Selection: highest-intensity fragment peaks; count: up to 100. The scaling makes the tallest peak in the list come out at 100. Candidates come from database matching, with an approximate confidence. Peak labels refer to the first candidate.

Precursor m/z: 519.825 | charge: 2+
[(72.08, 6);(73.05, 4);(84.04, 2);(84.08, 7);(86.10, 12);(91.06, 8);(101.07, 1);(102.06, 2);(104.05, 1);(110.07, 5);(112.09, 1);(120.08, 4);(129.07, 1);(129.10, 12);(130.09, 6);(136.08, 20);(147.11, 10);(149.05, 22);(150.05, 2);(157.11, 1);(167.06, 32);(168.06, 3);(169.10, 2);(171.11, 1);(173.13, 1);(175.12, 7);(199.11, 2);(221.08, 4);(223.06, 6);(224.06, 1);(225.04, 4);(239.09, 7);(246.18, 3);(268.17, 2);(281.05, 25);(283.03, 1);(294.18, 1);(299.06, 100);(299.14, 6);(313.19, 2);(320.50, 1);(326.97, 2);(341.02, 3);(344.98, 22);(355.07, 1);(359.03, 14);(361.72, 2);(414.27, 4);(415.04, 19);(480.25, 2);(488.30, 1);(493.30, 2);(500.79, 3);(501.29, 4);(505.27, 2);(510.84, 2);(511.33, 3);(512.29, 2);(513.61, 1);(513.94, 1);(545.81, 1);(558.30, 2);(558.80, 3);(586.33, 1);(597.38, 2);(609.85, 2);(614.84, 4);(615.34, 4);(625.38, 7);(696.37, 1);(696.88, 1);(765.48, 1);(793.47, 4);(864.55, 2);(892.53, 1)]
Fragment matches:
  72.08 imm(V)
  84.04 imm(Q-NH3)
  84.08 imm(K-NH3)
  86.10 imm(L/I)
  101.07 imm(Q)
  112.09 imm(R-NH3)
  129.10 y1-H2O
  130.09 y1-NH3
  147.11 y1
  246.18 y2
  313.19 b5++
  361.72 b6++
  414.27 y4
  512.29 b4
  597.38 a5
  625.38 b5
  793.47 b7
  892.53 b8
Interpretation: RNQLLPAVK
Posterior probability: 0.90
Alternative assignments: -
Elemental formula: C46H83N15O12; Monoisotopic mass: 1037.6346 Da; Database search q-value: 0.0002; Protein's organism: Mus musculus; Measured neutral mass: 1037.635 Da; Residues the ladder does not order: R1-L4

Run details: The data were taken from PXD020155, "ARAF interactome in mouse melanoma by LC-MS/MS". Sampled organism(s): Mus musculus. Sample details: strain: NRAS-mutated mouse melanoma cells; material: cultured melanoma cells; medium: HAM F-12 with 10% fetal bovine serum; extract: anti-ARAF immunoprecipitation, on-bead tryptic digest. Digest: trypsin. Fragmentation by HCD; spectra measured on Q Exactive HF-X.